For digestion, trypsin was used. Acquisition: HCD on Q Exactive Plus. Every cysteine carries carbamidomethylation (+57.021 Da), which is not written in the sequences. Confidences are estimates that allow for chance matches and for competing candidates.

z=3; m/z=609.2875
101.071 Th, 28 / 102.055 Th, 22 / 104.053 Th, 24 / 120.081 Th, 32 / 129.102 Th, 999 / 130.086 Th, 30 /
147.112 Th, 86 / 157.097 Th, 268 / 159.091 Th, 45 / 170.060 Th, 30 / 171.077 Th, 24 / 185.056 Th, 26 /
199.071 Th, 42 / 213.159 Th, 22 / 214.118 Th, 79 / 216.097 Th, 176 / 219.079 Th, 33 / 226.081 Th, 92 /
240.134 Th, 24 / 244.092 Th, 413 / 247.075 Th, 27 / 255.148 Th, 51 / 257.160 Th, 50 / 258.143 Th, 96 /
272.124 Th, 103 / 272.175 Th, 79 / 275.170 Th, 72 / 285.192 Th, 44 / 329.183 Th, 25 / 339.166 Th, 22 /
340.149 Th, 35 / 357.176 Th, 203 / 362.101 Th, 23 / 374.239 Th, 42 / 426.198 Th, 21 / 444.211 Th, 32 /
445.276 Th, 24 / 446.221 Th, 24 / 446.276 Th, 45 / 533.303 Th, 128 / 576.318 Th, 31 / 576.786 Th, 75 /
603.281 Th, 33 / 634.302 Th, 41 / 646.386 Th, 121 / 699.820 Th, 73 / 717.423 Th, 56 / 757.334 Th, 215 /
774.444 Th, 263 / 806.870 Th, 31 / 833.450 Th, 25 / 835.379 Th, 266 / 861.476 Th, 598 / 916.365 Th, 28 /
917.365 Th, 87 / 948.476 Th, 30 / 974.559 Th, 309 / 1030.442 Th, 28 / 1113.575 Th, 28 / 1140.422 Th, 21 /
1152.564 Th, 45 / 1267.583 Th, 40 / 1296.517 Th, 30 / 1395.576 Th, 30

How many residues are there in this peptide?
It contains 17 residues.

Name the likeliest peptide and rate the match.
GVGVDMDGFDKEMAVQK
ID confidence: 99%

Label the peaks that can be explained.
{"immonium Q": 101.071, "immonium E": 102.055, "immonium M": 104.053, "immonium F": 120.081, "a2+": 129.102, "y1-NH3+": 130.086, "y1+": 147.112, "b2+": 157.097, "b3+": 214.118, "internal DM-CO": 219.079, "internal DM": 247.075, "y2-H2O+": 257.160, "y2-NH3+": 258.143, "internal GVD": 272.124, "y2+": 275.170, "internal DMD": 362.101, "y3+": 374.239, "y4+": 445.276, "y5+": 576.318, "y10++": 576.786, "parent-H2O+++": 603.281, "y11++": 634.302, "y12++": 699.820, "y13++": 757.334, "y14++": 806.870, "y7+": 833.450, "y15++": 835.379, "y8+": 948.476, "y10+": 1152.564, "y11+": 1267.583}

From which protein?
Probable alanine--tRNA ligase, chloroplastic (AXG93_1864s1150, A0A176WPA5), residues 506 to 522; number of other genes with the same peptide: 1.

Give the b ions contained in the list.
b2 and b3.